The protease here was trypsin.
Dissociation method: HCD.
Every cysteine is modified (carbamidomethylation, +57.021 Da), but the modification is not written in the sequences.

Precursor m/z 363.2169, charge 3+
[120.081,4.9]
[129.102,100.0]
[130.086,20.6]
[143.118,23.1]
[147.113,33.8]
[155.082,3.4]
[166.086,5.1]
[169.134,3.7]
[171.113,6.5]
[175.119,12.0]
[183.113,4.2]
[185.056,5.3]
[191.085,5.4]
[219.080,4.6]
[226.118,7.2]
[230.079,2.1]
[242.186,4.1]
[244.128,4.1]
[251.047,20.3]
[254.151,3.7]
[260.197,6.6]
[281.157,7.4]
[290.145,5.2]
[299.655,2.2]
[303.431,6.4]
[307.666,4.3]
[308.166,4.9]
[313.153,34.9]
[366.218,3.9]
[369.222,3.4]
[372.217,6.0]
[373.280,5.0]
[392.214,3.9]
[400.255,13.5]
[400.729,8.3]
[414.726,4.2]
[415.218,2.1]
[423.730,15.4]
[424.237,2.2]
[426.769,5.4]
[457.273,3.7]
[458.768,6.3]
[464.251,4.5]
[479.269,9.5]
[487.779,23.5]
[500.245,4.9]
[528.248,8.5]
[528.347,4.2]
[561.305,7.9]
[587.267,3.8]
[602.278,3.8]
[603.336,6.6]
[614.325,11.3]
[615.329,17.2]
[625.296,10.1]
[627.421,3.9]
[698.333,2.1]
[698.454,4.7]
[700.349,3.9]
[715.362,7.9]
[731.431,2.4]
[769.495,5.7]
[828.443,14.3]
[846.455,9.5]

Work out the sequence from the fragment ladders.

The precursor is at m/z 363.2169, its charge is 3+, and its neutral mass is 1086.629 Da.

y ions in order from the C-terminus, measured from water plus a proton (19.018):
y1 147.113: +128.095 = K
y2 260.197: +113.084 = L/I
y3 373.280: +113.083 = L/I
y5 603.336: +230.056 = tentatively D + D
y6 731.431: +128.095 = K
y7 846.455: +115.024 = D
MH+ minus the last y ion: 241.18 = possibly K + L/I (order not shown)

b ladder from the N-terminus, baseline proton = 1.007:
b2 242.186: +241.179 = possibly K + L/I (order not shown)
b? 715.362: +473.176 = a gap, not read here
b? 828.443: +113.081 = L/I
The last b ion falls 241.18 short of MH+ minus water, which corresponds to possibly K + L/I (order not shown)

From these steps alone: [gap 241.179]DK[gap 230.056]LLK. Each L may be isoleucine.

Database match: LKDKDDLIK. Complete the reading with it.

LK weighs 241.179, for the gap of 241.179.
DD weighs 230.054, for the gap of 230.056.
The whole peptide comes to 1086.628 Da, against 1086.629 measured.

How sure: 0.99
What each peak is:
y1 147.11
y2 260.20
y3 373.28
y5 603.34
y6 731.43
y6 2+ 366.22
y7 846.46
y7 2+ 423.73
y8 2+ 487.78
b2 242.19
b6 715.36
b7 828.44
b7 2+ 414.73
y1-H2O 129.10
y1-NH3 130.09
y7-NH3 2+ 415.22
y8-NH3 2+ 479.27
b6-NH3 698.33